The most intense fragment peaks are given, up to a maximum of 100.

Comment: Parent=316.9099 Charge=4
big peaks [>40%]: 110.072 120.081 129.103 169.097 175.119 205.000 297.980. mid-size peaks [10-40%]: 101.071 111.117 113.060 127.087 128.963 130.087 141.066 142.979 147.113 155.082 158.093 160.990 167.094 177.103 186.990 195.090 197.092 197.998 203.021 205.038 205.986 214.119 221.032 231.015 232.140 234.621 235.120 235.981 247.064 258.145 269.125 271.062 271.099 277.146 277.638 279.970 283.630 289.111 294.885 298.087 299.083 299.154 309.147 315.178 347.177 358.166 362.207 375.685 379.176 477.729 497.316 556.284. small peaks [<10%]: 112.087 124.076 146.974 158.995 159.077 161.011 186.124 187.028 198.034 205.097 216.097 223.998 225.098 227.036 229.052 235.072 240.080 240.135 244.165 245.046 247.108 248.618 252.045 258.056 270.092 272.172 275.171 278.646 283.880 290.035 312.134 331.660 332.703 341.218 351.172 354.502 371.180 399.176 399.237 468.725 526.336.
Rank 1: VNPGFGHGHSQK 99%
Modified residues: none; Chemical formula: C55H81N19O16; Monoisotopic mass: 1263.6109 Da; Error: -0.3 ppm; Explained intensity: 28%; Backbone bonds with an ion: 9 of 11; Measured neutral mass: 1263.610 Da; Order not shown by the fragments: V1-N2, G4-F5
Fragment assignments: immonium H = 110.072, y1-H2O = 129.103, immonium F = 120.081, y1-NH3 = 130.087, y1 = 147.113, int NPG = 269.125, y5 = 556.284, y7²⁺ = 375.685, y9²⁺ = 477.729, b2-NH3 = 197.092, b2 = 214.119, y3 = 362.207, y4³⁺ = 167.094, immonium Q = 101.071, y6²⁺ = 347.177, y2-NH3 = 258.145, y9-H2O²⁺ = 468.725, y5²⁺ = 278.646, a2 = 186.124, y2 = 275.171, y10³⁺ = 351.172, int GFGH = 399.176

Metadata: Proteins were proteolysed with trypsin. Acquired on Q Exactive HF with HCD.